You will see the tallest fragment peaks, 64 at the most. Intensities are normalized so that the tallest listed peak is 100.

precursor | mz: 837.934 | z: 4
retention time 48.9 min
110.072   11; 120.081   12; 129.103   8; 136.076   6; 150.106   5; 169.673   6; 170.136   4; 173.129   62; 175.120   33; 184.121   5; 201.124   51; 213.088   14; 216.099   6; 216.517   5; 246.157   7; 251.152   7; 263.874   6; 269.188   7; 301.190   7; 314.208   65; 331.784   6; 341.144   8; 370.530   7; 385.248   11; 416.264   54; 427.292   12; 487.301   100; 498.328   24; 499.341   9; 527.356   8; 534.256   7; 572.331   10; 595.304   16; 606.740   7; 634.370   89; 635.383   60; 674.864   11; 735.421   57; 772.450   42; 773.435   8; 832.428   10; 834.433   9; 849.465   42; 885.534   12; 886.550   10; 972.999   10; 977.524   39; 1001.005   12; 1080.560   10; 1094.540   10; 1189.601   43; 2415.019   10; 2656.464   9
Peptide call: SLILAHHIMGAGFGFHNIKDPDQNTFAGLAR
Estimated probability: 99%
Close rivals: n/a
Modifications: none | Molecular formula: C151H230N44O41S | Calculated mass: 3347.6986 Da | Explained intensity: 78% | Bonds covered: 16 of 30 | Protein match: Toll-like receptor 5 (TLR5, O60602) | Species: Homo sapiens
Peak identities: 487.301 [y5], 634.370 [y6], 314.208 [b3], 173.129 [a2], 735.421 [y7], 416.264 [y4], 201.124 [b2], 1189.601 [y11], 849.465 [y8], 772.450 [b7], 977.524 [y9], 175.120 [y1], 498.328 [b5], 595.304 [y11²⁺], 213.088 [internal-DP], 885.534 [b8], 120.081 [immonium F], 1001.005 [y18²⁺], 427.292 [b4], 110.072 [immonium H], 674.864 [b13²⁺], 1094.540 [y20-NH3²⁺], 1080.560 [b20²⁺], 832.428 [y8-NH3], 341.144 [internal-PDQ], 246.157 [y2], 251.152 [internal-HI], 216.099 [internal-NT]

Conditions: Sample from Homo sapiens. Fragmentation mode: HCD.